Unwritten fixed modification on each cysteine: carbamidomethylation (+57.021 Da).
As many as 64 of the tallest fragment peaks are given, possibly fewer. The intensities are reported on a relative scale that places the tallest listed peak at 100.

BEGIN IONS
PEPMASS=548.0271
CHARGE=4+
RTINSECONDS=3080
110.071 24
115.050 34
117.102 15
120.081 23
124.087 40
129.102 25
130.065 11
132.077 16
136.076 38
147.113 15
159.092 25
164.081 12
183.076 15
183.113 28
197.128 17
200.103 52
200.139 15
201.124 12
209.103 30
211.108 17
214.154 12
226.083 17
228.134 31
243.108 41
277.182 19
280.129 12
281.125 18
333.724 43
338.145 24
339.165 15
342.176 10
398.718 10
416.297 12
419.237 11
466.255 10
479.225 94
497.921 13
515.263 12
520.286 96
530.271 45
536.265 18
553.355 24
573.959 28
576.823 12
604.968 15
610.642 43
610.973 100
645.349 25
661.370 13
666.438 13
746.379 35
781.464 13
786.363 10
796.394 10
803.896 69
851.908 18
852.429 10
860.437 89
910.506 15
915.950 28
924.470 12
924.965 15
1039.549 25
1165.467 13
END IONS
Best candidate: [Carbamyl]-AQVQLDSDHLEEDIHRLK, 45%
Assignments:
m/z 110.07: immonium H
m/z 115.05: b1
m/z 129.10: y1-H2O
m/z 147.11: y1
m/z 200.14: y3-NH3++
m/z 226.08: b2-NH3
m/z 228.13: internal QV
m/z 243.11: b2
m/z 277.18: y4++
m/z 333.72: y5++
m/z 342.18: b3
m/z 416.30: y3
m/z 497.92: y12+++
m/z 520.29: y8++
m/z 536.27: y13+++
m/z 553.36: y4
m/z 573.96: y14+++
m/z 576.82: y9++
m/z 645.35: y10++
m/z 666.44: y5
m/z 746.38: y12++
m/z 781.46: y6
m/z 803.90: y13++
m/z 860.44: y14++
m/z 910.51: y7
m/z 915.95: y15-NH3++
m/z 924.47: y15++
m/z 924.97: y15++ isotope
m/z 1039.55: y8

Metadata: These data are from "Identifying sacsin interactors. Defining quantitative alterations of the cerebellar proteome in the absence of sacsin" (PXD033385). The study covers Homo sapiens and Mus musculus. Sample details: strain: C57BL/6; material: cerebellum; genotype: Sacs knockout; extract: whole tissue lysate (8 M urea); method: Orbitrap Exploris 480. The proteins underwent trypsin digestion. The experiment used HCD for fragmentation.